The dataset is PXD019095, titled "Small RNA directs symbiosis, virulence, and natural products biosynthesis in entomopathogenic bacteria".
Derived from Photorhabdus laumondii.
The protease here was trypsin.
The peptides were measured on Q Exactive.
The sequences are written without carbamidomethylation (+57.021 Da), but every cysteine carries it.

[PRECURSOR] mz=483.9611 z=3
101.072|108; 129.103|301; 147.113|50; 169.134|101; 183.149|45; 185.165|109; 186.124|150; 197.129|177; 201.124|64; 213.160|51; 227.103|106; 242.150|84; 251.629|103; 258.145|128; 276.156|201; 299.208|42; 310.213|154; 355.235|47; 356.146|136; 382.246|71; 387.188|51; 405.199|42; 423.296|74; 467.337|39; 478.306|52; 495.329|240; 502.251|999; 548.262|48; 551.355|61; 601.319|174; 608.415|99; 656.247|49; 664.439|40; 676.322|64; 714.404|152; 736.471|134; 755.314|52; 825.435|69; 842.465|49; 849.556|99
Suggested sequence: GKPVILQLVPEEK
Assignment confidence: 99%
Calculated mass: 1448.8603 Da
Precursor error: +0.8 ppm
Share of listed intensity explained: 92%
Bond coverage: 10 of 12
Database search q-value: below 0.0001
Precursor neutral mass: 1448.861 Da
Order not shown by the fragments: G1-K2, P3-V4
Marked peaks: 101.072 is Q immonium; 129.103 is y1-H2O+; 147.113 is y1+; 169.134 is PV-CO internal; 185.165 is VI-CO internal; 186.124 is b2+; 197.129 is PV internal; 213.160 is VI internal; 227.103 is PE internal; 242.150 is LQ internal; 251.629 is y4++; 258.145 is y2-H2O+; 276.156 is y2+; 310.213 is PVI internal; 355.235 is ILQ internal; 356.146 is PEE internal; 382.246 is b4+; 387.188 is y3-H2O+; 405.199 is y3+; 423.296 is PVIL internal; 467.337 is a5+; 478.306 is b5-NH3+; 495.329 is b5+; 502.251 is y4+; 551.355 is PVILQ internal; 601.319 is y5+; 608.415 is b6+; 664.439 is PVILQL internal; 714.404 is y6+; 736.471 is b7+; 825.435 is y7-NH3+; 842.465 is y7+; 849.556 is b8+